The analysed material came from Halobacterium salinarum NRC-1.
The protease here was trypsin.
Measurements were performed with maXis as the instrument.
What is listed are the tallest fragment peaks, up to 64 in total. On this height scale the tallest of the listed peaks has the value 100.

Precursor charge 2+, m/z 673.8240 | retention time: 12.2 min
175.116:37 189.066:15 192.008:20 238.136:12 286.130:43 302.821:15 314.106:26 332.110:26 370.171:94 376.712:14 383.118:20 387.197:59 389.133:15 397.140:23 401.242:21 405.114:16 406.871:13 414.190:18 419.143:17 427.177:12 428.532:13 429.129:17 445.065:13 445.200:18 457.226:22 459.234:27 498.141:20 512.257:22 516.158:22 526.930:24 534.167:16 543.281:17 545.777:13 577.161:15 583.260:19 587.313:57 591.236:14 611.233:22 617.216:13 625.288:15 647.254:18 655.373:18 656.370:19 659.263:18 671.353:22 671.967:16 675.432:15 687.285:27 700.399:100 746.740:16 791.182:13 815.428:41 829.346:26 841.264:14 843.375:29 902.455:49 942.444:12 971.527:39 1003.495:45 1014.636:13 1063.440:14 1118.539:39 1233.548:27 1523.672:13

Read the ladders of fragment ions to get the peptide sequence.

Precursor neutral mass is 1345.633 Da (m/z 673.8240, charge state 2+).

y ions in order from the C-terminus, measured from water plus a proton (19.018):
y1 175.116: +156.098 = R
y3 387.197: +212.081 = a gap, perhaps D + P
y5 587.313: +200.116 = a gap, perhaps L/I + S, or T + V
y6 700.399: +113.086 = L/I
y7 815.428: +115.029 = D
y8 902.455: +87.027 = S
y9 1003.495: +101.040 = T
y10 1118.539: +115.044 = D
y11 1233.548: +115.009 = D
The last y ion falls 113.09 short of MH+, which corresponds to L/I

b series read N-terminus first; origin at a proton (1.007):
b? 445.200: +444.193 = a gap, left open
b? 647.254: +202.054 = a gap, perhaps D + S

That gives LDDTSDL<200.116><212.081>R; these steps do not settle the rest. Read L as L or I.

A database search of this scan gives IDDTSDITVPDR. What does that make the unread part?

TV weighs 200.116, for the gap of 200.116.
PD weighs 212.080, for the gap of 212.081.
Calculated mass 1345.636 Da; observed 1345.633 Da.

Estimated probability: 99%
Peaks accounted for: 175.116 y1, 332.110 internal-DDT, 370.171 y3-NH3, 387.197 y3, 419.143 internal-DDTS, 427.177 b4-H2O, 445.200 b4, 587.313 y5, 647.254 b6, 700.399 y6, 815.428 y7, 843.375 b8-H2O, 902.455 y8, 942.444 b9-H2O, 1003.495 y9, 1118.539 y10, 1233.548 y11